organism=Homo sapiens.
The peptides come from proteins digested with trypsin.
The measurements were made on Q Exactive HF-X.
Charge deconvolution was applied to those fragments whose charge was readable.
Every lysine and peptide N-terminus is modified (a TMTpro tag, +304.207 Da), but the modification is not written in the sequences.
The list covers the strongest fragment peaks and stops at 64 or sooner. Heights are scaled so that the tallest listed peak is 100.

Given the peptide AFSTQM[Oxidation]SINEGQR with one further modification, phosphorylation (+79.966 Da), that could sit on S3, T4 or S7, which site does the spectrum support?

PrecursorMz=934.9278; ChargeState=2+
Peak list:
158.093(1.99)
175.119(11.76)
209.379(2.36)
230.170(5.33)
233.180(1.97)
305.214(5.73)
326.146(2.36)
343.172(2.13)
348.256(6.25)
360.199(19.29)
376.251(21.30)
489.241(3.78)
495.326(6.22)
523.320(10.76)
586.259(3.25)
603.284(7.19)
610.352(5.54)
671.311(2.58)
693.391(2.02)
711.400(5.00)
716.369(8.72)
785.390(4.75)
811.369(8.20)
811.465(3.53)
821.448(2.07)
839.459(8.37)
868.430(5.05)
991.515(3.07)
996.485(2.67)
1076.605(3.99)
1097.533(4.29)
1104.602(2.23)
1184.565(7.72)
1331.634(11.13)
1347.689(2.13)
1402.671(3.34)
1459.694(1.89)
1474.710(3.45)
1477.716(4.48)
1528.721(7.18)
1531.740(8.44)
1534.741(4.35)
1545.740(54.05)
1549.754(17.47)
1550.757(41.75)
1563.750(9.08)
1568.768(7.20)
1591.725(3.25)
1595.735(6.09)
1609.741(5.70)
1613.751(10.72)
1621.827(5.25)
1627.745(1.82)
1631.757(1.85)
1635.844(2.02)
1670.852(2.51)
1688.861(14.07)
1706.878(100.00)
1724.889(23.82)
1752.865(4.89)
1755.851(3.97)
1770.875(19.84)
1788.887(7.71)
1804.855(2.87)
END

Take b4 at 711.400 and b5 at 839.459: this evidence fits S7 and not T4. The signal assigned to b3 at 610.352, b4 at 711.400 and b5 at 839.459 is compatible with S7 and not with S3. The modified residue is S7: AFSTQM[Oxidation]S[Phospho]INEGQR.

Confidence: 0.99
What each peak is:
y1-NH3 158.093
y1 175.119
intact tag 305.214
y3-NH3 343.172
a1 348.256
y3 360.199
b1 376.251
y4 489.241
a2 495.326
b2 523.320
y5-NH3 586.259
y5 603.284
b3 610.352
b4-H2O 693.391
b4 711.400
y6 716.369
y7-H3PO4 785.390
a5 811.465
b5-H2O 821.448
b5 839.459